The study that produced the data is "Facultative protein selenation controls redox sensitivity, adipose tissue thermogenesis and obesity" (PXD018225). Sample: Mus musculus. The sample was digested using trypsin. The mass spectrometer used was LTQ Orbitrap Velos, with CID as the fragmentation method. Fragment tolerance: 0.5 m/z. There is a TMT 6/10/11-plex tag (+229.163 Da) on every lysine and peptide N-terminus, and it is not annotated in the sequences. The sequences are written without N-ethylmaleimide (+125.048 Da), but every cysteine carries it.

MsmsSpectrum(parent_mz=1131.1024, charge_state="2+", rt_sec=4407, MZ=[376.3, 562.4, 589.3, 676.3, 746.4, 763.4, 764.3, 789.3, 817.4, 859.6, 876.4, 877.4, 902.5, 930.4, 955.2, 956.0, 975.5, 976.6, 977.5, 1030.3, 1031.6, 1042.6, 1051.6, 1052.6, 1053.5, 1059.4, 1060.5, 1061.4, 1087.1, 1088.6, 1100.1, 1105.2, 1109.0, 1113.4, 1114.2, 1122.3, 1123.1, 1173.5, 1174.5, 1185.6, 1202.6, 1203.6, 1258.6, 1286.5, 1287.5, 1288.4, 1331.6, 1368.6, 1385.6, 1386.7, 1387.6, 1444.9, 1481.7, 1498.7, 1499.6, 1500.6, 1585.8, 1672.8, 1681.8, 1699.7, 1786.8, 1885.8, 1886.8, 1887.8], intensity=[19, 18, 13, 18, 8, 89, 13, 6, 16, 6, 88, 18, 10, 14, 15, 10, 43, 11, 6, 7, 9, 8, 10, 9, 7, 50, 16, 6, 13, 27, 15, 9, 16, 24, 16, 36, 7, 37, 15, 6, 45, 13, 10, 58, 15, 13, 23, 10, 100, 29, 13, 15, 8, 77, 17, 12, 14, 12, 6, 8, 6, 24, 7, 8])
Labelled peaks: [(376.3, "y1+"), (562.4, "y3+"), (676.3, "y4+"), (763.4, "y5+"), (876.4, "y6+"), (975.5, "y7+"), (1088.6, "y8+"), (1202.6, "y9+"), (1331.6, "y10+"), (1444.9, "y11+"), (1672.8, "y12+"), (1786.8, "y13+"), (589.3, "b4+"), (817.4, "b5+"), (930.4, "b6+"), (1059.4, "b7+"), (1173.5, "b8+"), (1286.5, "b9+"), (1385.6, "b10+"), (1498.7, "b11+"), (1585.8, "b12+"), (1699.7, "b13+"), (1885.8, "b15+"), (746.4, "y5-NH3+"), (859.6, "y6-NH3+"), (1185.6, "y9-NH3+"), (1042.6, "b7-NH3+"), (1368.6, "b10-NH3+"), (1481.7, "b11-NH3+"), (1681.8, "b13-H2O+"), (789.3, "a5+"), (902.5, "a6+"), (1122.3, "precursor-H2O++"), (764.3, "y5+ 13C"), (877.4, "y6+ 13C"), (976.6, "y7+ 13C"), (1060.5, "b7+ 13C"), (1174.5, "b8+ 13C"), (1203.6, "y9+ 13C"), (1287.5, "b9+ 13C"), (1386.7, "b10+ 13C"), (1499.6, "b11+ 13C"), (1886.8, "b15+ 13C")]
Peptide candidates:
- SGTNCLENLVISNGEK [99%]
Mods: only the fixed ones
Monoisotopic mass: 2260.1775 Da
Share of listed intensity explained: 82%
Cleavages seen: 12 of 15
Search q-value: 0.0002
Protein: Brefeldin A-inhibited guanine nucleotide-exchange protein 2 (Arfgef2, A2A5R2)
Position in protein: 1453-1468
Order not shown by the fragments: S1-T3, G14-E15